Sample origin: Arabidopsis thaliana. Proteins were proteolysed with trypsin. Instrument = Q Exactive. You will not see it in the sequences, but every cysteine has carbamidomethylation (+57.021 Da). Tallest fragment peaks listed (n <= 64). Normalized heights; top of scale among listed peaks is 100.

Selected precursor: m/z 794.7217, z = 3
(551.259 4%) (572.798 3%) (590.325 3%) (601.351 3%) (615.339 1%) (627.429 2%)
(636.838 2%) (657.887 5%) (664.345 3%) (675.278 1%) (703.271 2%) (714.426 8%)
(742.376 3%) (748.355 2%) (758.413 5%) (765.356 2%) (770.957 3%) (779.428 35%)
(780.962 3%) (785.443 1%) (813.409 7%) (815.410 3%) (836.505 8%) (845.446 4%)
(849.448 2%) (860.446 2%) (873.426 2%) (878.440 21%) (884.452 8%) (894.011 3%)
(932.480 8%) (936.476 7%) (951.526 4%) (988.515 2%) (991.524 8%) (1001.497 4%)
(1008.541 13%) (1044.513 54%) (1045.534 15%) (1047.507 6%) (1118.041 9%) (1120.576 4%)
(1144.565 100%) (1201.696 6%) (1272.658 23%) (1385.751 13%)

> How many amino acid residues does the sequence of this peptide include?
It contains 19 residues.

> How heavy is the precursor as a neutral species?
Mass (neutral) 2381.143 Da, computed as (m/z − 1.00728) × 3.

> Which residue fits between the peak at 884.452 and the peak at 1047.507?
Peak-to-peak difference 163.055; matches tyrosine (Y), residue mass 163.063.

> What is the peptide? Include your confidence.
FFSENEGWLKPYAAFCFLR
How sure: confident

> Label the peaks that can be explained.
572.798 y9++
636.838 y10++
742.376 y5
813.409 y6
884.452 y7
936.476 y15++
1044.513 y17++
1047.507 y8
1118.041 y18++
1144.565 y9
1272.658 y10
1385.751 y11

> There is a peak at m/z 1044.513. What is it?
The ion y17++ gives the peak at m/z 1044.513; it corresponds to the last 17 residues (SENEGWLKPYAAFCFLR), charge 2+.

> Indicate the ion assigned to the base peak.
The ion at m/z 1144.565 is y9, corresponding to the last 9 residues (PYAAFCFLR), charge 1+.

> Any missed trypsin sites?
Count: 0.

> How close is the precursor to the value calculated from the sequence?
Taking 794.7174 as the calculated m/z, the error equals +5.4 ppm.